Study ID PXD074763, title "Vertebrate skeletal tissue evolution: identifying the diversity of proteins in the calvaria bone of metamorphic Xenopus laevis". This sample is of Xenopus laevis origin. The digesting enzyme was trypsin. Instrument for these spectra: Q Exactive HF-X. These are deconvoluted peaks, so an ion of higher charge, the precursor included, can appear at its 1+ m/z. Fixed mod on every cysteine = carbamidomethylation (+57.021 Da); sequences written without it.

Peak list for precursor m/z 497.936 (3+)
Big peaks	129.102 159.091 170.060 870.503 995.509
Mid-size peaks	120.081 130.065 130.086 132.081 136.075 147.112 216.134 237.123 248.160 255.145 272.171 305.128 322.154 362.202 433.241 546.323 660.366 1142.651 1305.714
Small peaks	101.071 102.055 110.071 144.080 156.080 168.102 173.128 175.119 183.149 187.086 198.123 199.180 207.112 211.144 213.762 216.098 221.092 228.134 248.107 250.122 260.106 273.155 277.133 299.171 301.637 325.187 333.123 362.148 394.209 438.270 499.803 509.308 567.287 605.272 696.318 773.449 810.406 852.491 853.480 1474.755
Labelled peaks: y1 (147.112); y2 (248.160); y3 (362.202); y4 (433.241); y5 (546.323); y6 (660.366); y7 (773.449); y8 (870.503); y9++ (499.803); y11 (1142.651); y12 (1305.714); y1-H2O (129.102); y1-NH3 (130.086); y8-H2O (852.491); y8-NH3 (853.480); b5-NH3 (605.272); a2 (322.154); PL-CO internal (183.149); SK-H2O internal (198.123); PL internal (211.144); NT internal (216.098); SK internal (216.134); YG internal (221.092); LN internal (228.134); GSK-H2O internal (255.145); GSK internal (273.155); NLA internal (299.171); PLN internal (325.187); PLNL internal (438.270); PLNLA internal (509.308); immonium Y (136.075); immonium W (159.091)
Call: WYGSKPLNLANTK
Estimated confidence: secure, 99%
Competing matches: none found
Mods: none
Molecular formula: C69H106N18O19
Calculated mass: 1490.7882 Da
Intensity explained: 62%
Cleavages seen: 11 of 12
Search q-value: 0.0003
Protein: MGC86518 protein (serpinf2.S, Q66IN0)
Location: 432-444
Species: Xenopus laevis
Observed mass: 1490.786 Da
Order not fixed by the main ion series: G3-S4